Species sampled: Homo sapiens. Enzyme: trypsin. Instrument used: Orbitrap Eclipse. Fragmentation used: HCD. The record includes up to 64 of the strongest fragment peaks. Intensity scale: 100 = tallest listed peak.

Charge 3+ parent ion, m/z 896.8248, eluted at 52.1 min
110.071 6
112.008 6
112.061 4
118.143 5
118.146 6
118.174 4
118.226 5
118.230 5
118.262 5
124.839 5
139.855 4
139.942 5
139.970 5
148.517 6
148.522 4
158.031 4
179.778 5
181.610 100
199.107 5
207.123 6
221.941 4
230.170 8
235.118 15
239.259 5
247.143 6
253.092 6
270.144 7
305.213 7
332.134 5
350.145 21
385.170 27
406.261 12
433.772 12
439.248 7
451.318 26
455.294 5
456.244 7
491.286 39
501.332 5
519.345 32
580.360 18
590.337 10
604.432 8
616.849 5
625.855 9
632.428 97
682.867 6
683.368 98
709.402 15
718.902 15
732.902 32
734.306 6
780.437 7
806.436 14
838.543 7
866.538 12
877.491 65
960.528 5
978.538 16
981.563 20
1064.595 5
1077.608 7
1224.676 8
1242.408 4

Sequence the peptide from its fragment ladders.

From precursor m/z 896.8248 and charge 3+, the neutral mass comes to 2687.453 Da.

From a start of water plus a proton (19.018), the y ions read from the C-terminal end:
y1 451.318: +432.300 = K(+304.21)
y2 580.360: +129.042 = E
y3 709.402: +129.042 = E
y4 780.437: +71.035 = A
y5 877.491: +97.054 = P
y6 978.538: +101.047 = T
y7 1077.608: +99.070 = V
y8 1224.676: +147.068 = F
Taking the last y ion from MH+ leaves 1463.78 = a gap, left open

b series | from N-terminus | start H+ (1.007):
b1 406.261: +405.254 = T with the terminal +304.21
b2 519.345: +113.084 = L/I
b3 632.428: +113.083 = L/I
b5 866.538: +234.110 = a gap, perhaps A + Y, or F + S, or H + P
b6 981.563: +115.025 = D

From b 981.563, y 1224.676 and the neutral mass: 483.23 = a gap, left open

Sequence with mass gaps: [+304.2071]-TLL<234.110>D<483.23>FVTPAEEK[+304.2071]. Each L may be isoleucine.

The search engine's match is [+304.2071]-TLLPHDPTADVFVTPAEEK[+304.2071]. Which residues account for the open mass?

234.110: PH, 234.112 by calculation
483.23: PTADV, 483.233 by calculation
The peptide's calculated mass is 2687.467 Da.

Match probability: 0.99
Fragment annotation:
ion	m/z
imm. H	110.071
int(PT)	199.107
int(PH-28)	207.123
int(PH)	235.118
int(VF)	247.143
int(HD)	253.092
int(PTA)	270.144
intact tag	305.213
int(PHD)	350.145
int(DPTA)	385.170
b1	406.261
b5^2+	433.772
y5^2+	439.248
y1	451.318
b6^2+	491.286
b2-18	501.332
b2	519.345
y2	580.360
b8^2+	590.337
a3	604.432
b9-18^2+	616.849
b9^2+	625.855
b3	632.428
b10^2+	683.368
y3	709.402
b11^2+	732.902
y4	780.437
b12^2+	806.436
a5	838.543
b5	866.538
y5	877.491
y6-18	960.528
y6	978.538
b6	981.563
y7	1077.608
y8	1224.676